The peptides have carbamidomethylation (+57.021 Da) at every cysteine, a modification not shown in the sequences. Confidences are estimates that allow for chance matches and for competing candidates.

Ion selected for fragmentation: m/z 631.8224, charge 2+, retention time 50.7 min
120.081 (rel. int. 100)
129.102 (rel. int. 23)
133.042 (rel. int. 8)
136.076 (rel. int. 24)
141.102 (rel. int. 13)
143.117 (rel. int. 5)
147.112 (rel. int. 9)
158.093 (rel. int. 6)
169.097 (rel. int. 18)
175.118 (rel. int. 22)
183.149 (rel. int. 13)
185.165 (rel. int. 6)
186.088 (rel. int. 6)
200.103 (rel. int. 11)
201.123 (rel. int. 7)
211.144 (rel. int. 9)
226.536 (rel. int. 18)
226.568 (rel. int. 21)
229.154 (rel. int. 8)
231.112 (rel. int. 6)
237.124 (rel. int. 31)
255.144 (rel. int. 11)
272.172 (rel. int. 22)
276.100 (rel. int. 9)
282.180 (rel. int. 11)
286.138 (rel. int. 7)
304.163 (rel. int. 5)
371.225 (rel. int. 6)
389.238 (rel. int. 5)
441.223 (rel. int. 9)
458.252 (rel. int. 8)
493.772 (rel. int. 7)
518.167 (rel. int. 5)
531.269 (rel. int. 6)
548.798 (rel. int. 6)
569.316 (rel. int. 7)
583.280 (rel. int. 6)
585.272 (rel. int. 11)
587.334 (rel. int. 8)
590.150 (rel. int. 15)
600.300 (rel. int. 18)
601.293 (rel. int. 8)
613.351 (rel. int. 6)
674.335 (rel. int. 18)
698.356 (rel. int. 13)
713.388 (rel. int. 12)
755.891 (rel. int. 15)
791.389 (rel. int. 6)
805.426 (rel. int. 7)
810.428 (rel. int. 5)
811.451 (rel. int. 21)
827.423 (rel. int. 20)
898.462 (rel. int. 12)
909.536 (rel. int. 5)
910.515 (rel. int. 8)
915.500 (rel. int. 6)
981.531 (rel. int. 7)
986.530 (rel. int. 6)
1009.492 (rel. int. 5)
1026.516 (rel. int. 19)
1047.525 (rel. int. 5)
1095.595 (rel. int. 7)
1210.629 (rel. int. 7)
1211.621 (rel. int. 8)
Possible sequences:
1. KLENDINAQFA	99%
Error: -0.0 ppm
Intensity explained: 31%
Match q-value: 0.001
Protein: SLH domain-containing protein (CBS1_07150, A0AAE5XC89)
Precursor neutral mass: 1261.630 Da
Fragment ions:
120.081 (rel. int. 100) <immonium F>
129.102 (rel. int. 23) <none>
133.042 (rel. int. 8) <none>
136.076 (rel. int. 24) <none>
141.102 (rel. int. 13) <none>
143.117 (rel. int. 5) <none>
147.112 (rel. int. 9) <none>
158.093 (rel. int. 6) <none>
169.097 (rel. int. 18) <none>
175.118 (rel. int. 22) <none>
183.149 (rel. int. 13) <none>
185.165 (rel. int. 6) <none>
186.088 (rel. int. 6) <none>
200.103 (rel. int. 11) <none>
201.123 (rel. int. 7) <none>
211.144 (rel. int. 9) <none>
226.536 (rel. int. 18) <none>
226.568 (rel. int. 21) <none>
229.154 (rel. int. 8) <none>
231.112 (rel. int. 6) <none>
237.124 (rel. int. 31) <y2>
255.144 (rel. int. 11) <none>
272.172 (rel. int. 22) <none>
276.100 (rel. int. 9) <none>
282.180 (rel. int. 11) <none>
286.138 (rel. int. 7) <none>
304.163 (rel. int. 5) <none>
371.225 (rel. int. 6) <b3>
389.238 (rel. int. 5) <none>
441.223 (rel. int. 9) <b8-NH3++>
458.252 (rel. int. 8) <none>
493.772 (rel. int. 7) <none>
518.167 (rel. int. 5) <none>
531.269 (rel. int. 6) <none>
548.798 (rel. int. 6) <none>
569.316 (rel. int. 7) <none>
583.280 (rel. int. 6) <b5-NH3>
585.272 (rel. int. 11) <none>
587.334 (rel. int. 8) <none>
590.150 (rel. int. 15) <none>
600.300 (rel. int. 18) <b5>
601.293 (rel. int. 8) <none>
613.351 (rel. int. 6) <none>
674.335 (rel. int. 18) <none>
698.356 (rel. int. 13) <none>
713.388 (rel. int. 12) <b6>
755.891 (rel. int. 15) <none>
791.389 (rel. int. 6) <none>
805.426 (rel. int. 7) <none>
810.428 (rel. int. 5) <none>
811.451 (rel. int. 21) <none>
827.423 (rel. int. 20) <b7>
898.462 (rel. int. 12) <b8>
909.536 (rel. int. 5) <none>
910.515 (rel. int. 8) <none>
915.500 (rel. int. 6) <none>
981.531 (rel. int. 7) <none>
986.530 (rel. int. 6) <none>
1009.492 (rel. int. 5) <b9-NH3>
1026.516 (rel. int. 19) <b9>
1047.525 (rel. int. 5) <none>
1095.595 (rel. int. 7) <none>
1210.629 (rel. int. 7) <none>
1211.621 (rel. int. 8) <none>

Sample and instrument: Sample source (organism): Fervidobacterium changbaicum. Bead-beating protein extraction, short SDS-PAGE migration, single band excision, cysteine alkylation, trypsin digestion; Exploris 480 data-dependent acquisition, label-free spectral counting. Sample conditions: strain: CBS-1; genome: CP026721. The peptides result from digestion with trypsin. The experiment used Orbitrap Exploris 480 as its mass spectrometer.